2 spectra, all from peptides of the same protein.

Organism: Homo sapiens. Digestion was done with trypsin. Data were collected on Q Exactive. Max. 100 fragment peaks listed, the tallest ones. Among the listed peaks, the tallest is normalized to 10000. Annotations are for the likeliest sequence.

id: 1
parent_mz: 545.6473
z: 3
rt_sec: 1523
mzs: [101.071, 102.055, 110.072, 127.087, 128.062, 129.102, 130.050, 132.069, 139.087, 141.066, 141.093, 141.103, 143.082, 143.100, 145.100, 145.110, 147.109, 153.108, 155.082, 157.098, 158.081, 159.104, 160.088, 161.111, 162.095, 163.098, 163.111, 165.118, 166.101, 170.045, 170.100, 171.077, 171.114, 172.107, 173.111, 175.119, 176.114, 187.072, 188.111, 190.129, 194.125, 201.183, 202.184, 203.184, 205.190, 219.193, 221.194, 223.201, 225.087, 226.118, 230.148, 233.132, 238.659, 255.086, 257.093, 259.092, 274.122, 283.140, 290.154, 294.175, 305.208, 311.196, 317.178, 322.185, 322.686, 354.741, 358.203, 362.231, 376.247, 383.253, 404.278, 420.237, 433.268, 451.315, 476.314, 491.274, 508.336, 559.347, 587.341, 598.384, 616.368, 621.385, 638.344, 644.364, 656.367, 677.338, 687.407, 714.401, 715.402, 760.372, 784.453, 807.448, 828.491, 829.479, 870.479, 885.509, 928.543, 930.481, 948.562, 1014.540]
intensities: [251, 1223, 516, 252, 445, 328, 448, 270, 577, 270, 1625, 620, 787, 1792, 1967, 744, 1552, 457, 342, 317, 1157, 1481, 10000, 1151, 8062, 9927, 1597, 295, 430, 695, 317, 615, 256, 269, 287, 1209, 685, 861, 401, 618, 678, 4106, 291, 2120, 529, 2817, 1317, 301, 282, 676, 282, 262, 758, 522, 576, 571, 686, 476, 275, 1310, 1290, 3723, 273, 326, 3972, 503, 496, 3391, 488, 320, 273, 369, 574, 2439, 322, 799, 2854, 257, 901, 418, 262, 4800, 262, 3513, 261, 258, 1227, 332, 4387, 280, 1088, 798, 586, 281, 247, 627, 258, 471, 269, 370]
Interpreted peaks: 101.071 [immonium Q], 102.055 [immonium E], 283.140 [PQG internal], 305.208 [whole tag], 311.196 [y3²⁺], 362.231 [b1], 451.315 [y1], 508.336 [y2], 559.347 [a3], 587.341 [b3], 616.368 [a4], 621.385 [y3], 644.364 [b4], 687.407 [a5], 715.402 [b5], 807.448 [y5], 828.491 [b6], 885.509 [b7], 1014.540 [b8]
Putative peptide: [+304.2054]-GPQGALGEP[+15.9949]GK[+304.2054] (good, 90%)

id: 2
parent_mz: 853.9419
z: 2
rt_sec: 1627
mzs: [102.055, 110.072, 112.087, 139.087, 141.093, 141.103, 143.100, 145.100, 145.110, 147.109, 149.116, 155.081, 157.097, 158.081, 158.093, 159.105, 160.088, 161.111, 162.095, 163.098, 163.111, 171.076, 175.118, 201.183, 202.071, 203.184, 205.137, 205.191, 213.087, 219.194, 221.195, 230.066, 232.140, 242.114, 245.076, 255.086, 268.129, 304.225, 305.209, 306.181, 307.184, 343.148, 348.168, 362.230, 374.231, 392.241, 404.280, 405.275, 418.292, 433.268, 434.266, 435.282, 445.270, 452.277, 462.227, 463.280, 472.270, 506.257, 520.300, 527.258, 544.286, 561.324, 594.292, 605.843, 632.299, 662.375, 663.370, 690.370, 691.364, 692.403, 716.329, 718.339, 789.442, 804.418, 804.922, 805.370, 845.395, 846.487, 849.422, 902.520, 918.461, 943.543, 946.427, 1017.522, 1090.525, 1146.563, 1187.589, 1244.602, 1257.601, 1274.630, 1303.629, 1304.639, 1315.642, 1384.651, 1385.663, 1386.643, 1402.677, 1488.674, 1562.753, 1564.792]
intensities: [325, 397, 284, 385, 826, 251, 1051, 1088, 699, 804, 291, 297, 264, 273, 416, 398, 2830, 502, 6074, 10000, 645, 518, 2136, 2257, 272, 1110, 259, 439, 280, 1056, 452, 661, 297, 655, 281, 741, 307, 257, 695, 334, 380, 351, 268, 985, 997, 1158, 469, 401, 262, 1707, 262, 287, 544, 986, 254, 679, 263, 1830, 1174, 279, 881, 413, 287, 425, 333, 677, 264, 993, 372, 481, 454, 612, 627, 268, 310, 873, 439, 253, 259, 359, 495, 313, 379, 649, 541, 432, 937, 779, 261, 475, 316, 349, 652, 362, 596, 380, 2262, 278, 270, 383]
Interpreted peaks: 102.055 [immonium E], 112.087 [immonium R-NH3], 158.093 [y1-NH3], 175.118 [y1], 405.275 [a1], 433.268 [b1], 506.257 [y4], 561.324 [b2], 662.375 [a3], 690.370 [b3], 718.339 [y6], 789.442 [b4], 805.370 [y7], 902.520 [b5], 918.461 [y8], 1017.522 [y9], 1146.563 [y10], 1257.601 [y11-NH3], 1274.630 [y11]
Putative peptide: [+304.2054]-QQEVISPDTTER (firm, 99%)

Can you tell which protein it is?
Collagen alpha-2(VI) chain (COL6A2, P12110).

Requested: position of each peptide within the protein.
QQEVISPDTTER (22-33), GPQGALGEPGK (475-485).

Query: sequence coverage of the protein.
2% (23 of 1019 residues).